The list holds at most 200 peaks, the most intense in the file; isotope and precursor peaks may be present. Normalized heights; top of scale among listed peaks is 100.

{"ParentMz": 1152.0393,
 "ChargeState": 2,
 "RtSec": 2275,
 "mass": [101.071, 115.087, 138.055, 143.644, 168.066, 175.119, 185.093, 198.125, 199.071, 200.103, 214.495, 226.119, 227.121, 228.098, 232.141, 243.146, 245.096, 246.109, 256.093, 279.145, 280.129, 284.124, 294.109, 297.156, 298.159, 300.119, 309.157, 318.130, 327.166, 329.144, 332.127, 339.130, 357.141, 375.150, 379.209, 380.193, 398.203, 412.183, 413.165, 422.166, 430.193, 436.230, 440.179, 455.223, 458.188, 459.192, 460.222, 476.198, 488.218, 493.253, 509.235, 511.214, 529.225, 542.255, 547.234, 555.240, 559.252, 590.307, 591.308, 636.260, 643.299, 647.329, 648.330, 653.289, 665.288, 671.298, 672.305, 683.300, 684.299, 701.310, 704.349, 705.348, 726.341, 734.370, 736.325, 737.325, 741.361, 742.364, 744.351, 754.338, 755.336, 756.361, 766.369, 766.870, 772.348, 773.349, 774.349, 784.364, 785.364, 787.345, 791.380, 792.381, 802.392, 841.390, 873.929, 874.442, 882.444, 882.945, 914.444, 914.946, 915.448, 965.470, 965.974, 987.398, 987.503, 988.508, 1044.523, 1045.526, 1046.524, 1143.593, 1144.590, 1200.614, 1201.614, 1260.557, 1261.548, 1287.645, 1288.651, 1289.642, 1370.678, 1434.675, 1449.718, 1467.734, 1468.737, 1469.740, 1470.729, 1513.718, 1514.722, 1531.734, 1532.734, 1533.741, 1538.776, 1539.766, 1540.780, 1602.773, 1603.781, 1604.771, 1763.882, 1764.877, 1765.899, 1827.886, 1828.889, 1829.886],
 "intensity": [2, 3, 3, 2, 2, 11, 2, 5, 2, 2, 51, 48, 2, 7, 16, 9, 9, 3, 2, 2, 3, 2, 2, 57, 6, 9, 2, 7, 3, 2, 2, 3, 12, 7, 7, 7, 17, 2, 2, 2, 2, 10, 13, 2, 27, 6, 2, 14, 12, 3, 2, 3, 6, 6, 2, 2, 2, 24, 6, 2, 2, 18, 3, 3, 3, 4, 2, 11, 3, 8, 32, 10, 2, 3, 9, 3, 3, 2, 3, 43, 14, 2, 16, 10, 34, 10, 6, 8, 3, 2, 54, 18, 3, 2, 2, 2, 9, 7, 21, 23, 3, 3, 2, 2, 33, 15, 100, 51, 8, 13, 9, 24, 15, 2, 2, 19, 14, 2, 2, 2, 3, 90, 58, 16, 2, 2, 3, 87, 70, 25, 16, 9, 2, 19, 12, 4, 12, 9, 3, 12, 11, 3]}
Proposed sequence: TGSETPQAPM[Oxidation]SGVGPVSGGPGGFGR, probability 0.99
Precursor error: -0.3 ppm | Matched intensity: 86% | Backbone bonds with an ion: 20 of 24 | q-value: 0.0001 | Observed mass: 2302.064 Da | Residues whose order the peaks leave open: T1-S3, P6-Q7, P15-V16
Assigned peaks:
101.071: imm. Q
175.119: y(1)
198.125: int. PQ-CO
200.103: int. QA
226.119: int. PQ
227.121: int. PQ M+1
228.098: b(3)-H2O
232.141: y(2)
245.096: int. PM[Oxidation]
246.109: b(3)
297.156: int. PQA
298.159: int. PQA M+1
300.119: int. SET-H2O
309.157: int. TPQ-H2O
318.130: int. SET
327.166: int. TPQ
332.127: int. PM[Oxidation]S
357.141: b(4)-H2O
375.150: b(4)
379.209: y(3)
398.203: int. TPQA
436.230: y(4)
458.188: b(5)-H2O
459.192: b(5)-H2O M+1
476.198: b(5)
488.218: int. PM[Oxidation]SGV
493.253: y(5)
555.240: b(6)-H2O
590.307: y(6)
591.308: y(6) M+1
647.329: y(7)
648.330: y(7) M+1
683.300: b(7)-H2O
684.299: b(7)-H2O M+1
701.310: b(7)
704.349: y(8)
705.348: y(8) M+1
734.370: y(17)-CH4SO²⁺
744.351: a(8)
754.338: b(8)-H2O
755.336: b(8)-H2O M+1
766.369: y(17)²⁺
766.870: y(17)²⁺ M+1
772.348: b(8)
773.349: b(8) M+1
774.349: b(8) M+2
791.380: y(9)
792.381: y(9) M+1
882.444: y(20)-CH4SO²⁺
882.945: y(20)-CH4SO²⁺ M+1
914.444: y(20)²⁺
914.946: y(20)²⁺ M+1
915.448: y(20)²⁺ M+2
987.503: y(11)
988.508: y(11) M+1
1044.523: y(12)
1045.526: y(12) M+1
1046.524: y(12) M+2
1143.593: y(13)
1144.590: y(13) M+1
1200.614: y(14)
1201.614: y(14) M+1
1287.645: y(15)
1288.651: y(15) M+1
1370.678: y(16)-CH4SO
1434.675: y(16)
1467.734: y(17)-CH4SO
1468.737: y(17)-CH4SO M+1
1469.740: y(17)-CH4SO M+2
1513.718: y(17)-H2O
1514.722: y(17)-H2O M+1
1531.734: y(17)
1532.734: y(17) M+1
1533.741: y(17) M+2
1538.776: y(18)-CH4SO
1602.773: y(18)
1603.781: y(18) M+1
1604.771: y(18) M+2
1763.882: y(20)-CH4SO
1764.877: y(20)-CH4SO M+1
1827.886: y(20)
1828.889: y(20) M+1
1829.886: y(20) M+2

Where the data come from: Recorded for this sample: material: SDS-PAGE gel band of immunoprecipitate; treatment: immunoprecipitation with monoclonal antibody; extract: antibody pull-down, in-gel digest. Digestion protease: trypsin. MS/MS fragmentation: HCD.